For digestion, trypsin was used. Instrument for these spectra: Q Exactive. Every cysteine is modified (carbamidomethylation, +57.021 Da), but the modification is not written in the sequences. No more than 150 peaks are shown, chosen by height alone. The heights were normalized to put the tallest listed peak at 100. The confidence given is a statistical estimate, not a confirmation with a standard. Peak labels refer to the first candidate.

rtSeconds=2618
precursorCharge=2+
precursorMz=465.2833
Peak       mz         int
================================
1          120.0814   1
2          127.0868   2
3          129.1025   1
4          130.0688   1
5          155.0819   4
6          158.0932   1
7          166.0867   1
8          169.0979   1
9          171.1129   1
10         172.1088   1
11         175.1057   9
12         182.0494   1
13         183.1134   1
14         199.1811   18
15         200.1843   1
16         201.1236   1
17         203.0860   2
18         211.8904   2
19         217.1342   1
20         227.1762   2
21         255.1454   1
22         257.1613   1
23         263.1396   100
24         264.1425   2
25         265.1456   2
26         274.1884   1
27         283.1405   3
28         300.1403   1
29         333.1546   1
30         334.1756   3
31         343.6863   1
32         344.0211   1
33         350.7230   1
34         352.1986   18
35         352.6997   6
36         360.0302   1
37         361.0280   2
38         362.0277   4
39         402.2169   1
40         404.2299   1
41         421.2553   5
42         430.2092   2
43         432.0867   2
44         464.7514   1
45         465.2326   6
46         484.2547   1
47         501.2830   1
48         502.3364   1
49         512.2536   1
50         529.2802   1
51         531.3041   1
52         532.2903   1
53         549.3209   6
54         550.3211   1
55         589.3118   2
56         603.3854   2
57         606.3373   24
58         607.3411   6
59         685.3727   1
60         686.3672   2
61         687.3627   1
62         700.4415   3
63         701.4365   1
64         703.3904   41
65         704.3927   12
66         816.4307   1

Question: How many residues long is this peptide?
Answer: Peptide length = 8 residues.

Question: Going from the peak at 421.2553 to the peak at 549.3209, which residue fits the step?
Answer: Gap: 128.0656 | Match: glutamine (Q) | Residue mass: 128.0586

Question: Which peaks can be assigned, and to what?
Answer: 274.1884 = y2 +VR, 421.2553 = y3 +F, 549.3209 = y4 +Q, 606.3373 = y5 +G, 703.3904 = y6 +P, 352.1986 = y6 2+, 227.1762 = b2 +LI, 158.0932 = y1-NH3, 257.1613 = y2-NH3, 404.2299 = y3-NH3, 531.3041 = y4-H2O, 532.2903 = y4-NH3, 589.3118 = y5-NH3, 686.3672 = y6-NH3, 343.6863 = y6-NH3 2+, 199.1811 = a2, 127.0868 = internal PG-CO, 155.0819 = internal PG, 283.1405 = internal PGQ, 333.1546 = internal GQF, 430.2092 = internal PGQF, 529.2802 = internal PGQFV, 120.0814 = Imm-F, 200.1843 = a2 iso1, 352.6997 = y6 2+ iso1, 550.3211 = y4 iso1, 607.3411 = y5 iso1, 704.3927 = y6 iso1

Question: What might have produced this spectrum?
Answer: LIPGQFVR
Confidence: 99%

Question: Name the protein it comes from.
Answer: HlyD family secretion protein (BruAb1_0317, Q57F67), residues 288 to 295.